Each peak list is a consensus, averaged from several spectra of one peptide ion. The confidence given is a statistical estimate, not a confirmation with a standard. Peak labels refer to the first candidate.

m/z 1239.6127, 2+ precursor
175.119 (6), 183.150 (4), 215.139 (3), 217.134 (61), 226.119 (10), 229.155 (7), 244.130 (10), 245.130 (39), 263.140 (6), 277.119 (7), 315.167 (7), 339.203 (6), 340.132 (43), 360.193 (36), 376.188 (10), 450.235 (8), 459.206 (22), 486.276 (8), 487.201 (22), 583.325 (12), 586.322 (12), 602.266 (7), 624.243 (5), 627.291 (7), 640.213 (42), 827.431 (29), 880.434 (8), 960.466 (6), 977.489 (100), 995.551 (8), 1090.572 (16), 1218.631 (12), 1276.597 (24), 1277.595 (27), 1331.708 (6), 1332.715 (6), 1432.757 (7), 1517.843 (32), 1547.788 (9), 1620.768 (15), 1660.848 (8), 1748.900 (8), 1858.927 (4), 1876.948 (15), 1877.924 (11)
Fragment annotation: y1 at 175.12; y5 at 627.29; y8 at 880.43; y9 at 977.49; y10 at 1090.57; y11 at 1218.63; y12 at 1331.71; y13 at 1432.76; y14 at 1547.79; y9-NH3 at 960.47; y17-NH3 at 1858.93; QLP internal at 339.20; y12 13C at 1332.72
Match: SESDLAQSLDTLQLPPGVTMGYR [0.90]
Elemental formula: C106H172N28O38S | Intensity explained: 26% | Bonds covered: 9 of 22 | Residues whose order the peaks leave open: S1-L9, P16-V18, T19-Y22

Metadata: Organism(s): Escherichia coli. Fragmented by HCD.